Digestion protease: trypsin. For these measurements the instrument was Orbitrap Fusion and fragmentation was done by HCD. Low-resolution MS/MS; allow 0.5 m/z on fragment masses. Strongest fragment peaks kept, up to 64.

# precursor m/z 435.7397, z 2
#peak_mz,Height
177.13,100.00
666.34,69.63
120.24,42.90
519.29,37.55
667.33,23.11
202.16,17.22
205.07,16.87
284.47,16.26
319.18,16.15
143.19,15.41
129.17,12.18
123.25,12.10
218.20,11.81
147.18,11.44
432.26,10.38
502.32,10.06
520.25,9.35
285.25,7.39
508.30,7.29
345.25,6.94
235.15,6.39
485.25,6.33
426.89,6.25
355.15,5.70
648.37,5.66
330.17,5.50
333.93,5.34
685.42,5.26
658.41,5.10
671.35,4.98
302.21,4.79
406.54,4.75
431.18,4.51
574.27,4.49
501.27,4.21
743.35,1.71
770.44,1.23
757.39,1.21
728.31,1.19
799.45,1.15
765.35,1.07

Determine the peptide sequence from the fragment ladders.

The uncharged mass of the precursor at m/z 435.7397 (2+) is 869.465 Da.

y series read C-terminus first; origin at water plus a proton (19.018):
y1 147.18: +128.16 = K/Q
y2 218.20: +71.02 = A
y3 319.18: +100.98 = T
y4 432.26: +113.08 = L/I
y5 519.29: +87.03 = S
y6 666.34: +147.05 = F
What remains between the final y ion and the whole peptide (MH+)? 204.13 = possibly C + T, or F + G, or G + M(+15.99) (order not shown)

Sequence with mass gaps: <204.13>FSLTA(K/Q). Read L as L or I.

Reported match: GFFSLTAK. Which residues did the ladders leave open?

204.13 = GF (calculated 204.090)
The peptide's calculated mass is 869.465 Da.

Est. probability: 0.99
Annotated peaks: 120.24 immonium F | 129.17 y1-H2O+ | 147.18 y1+ | 177.13 a2+ | 205.07 b2+ | 218.20 y2+ | 302.21 y3-NH3+ | 319.18 y3+ | 426.89 precursor-H2O++ | 432.26 y4+ | 501.27 y5-H2O+ | 502.32 y5-NH3+ | 519.29 y5+ | 520.25 y5+ isotope | 648.37 y6-H2O+ | 666.34 y6+ | 667.33 y6+ isotope